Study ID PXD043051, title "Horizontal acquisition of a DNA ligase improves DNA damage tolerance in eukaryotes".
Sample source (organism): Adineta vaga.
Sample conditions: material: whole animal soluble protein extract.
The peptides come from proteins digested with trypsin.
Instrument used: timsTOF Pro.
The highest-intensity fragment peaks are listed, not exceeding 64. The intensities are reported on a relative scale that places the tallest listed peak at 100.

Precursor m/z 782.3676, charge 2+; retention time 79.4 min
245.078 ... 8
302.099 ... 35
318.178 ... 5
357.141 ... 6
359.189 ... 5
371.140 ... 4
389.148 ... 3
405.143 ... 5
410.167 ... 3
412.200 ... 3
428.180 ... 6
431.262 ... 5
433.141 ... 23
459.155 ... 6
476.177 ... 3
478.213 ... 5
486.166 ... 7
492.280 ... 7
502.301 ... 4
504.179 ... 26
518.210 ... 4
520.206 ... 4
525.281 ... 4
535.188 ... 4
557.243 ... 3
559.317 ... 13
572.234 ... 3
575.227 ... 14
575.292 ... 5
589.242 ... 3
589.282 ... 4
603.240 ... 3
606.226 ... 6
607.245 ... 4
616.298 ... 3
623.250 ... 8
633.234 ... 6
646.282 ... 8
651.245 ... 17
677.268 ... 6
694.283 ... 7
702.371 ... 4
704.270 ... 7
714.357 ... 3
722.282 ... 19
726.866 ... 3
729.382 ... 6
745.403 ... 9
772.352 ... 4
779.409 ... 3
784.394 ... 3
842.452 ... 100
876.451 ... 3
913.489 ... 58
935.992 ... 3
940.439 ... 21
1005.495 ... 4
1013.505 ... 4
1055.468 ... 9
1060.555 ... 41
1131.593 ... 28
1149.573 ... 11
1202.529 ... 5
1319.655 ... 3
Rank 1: DEGMAFAPWGALGGGK
Certainty: confident
Competing matches: none close
Explained intensity: 68% | Bond coverage: 11 of 15 | Measured neutral mass: 1562.721 Da
Fragment ions:
y9: 842.452
y10: 913.489
y11: 1060.555
b3: 302.099
y12: 1131.593
b5: 504.179
b4: 433.141
b7: 722.282
b6: 651.245
y7: 559.317
y8: 745.403
a6: 623.250
b2: 245.078
b7-H2O: 704.270
a7: 694.283
b5-H2O: 486.166
b6-H2O: 633.234
y4: 318.178
y5: 431.262
a4: 405.143
y6: 502.301
internal PWGAL: 525.281
internal APWG: 412.200
y14: 1319.655
internal EGMA: 389.148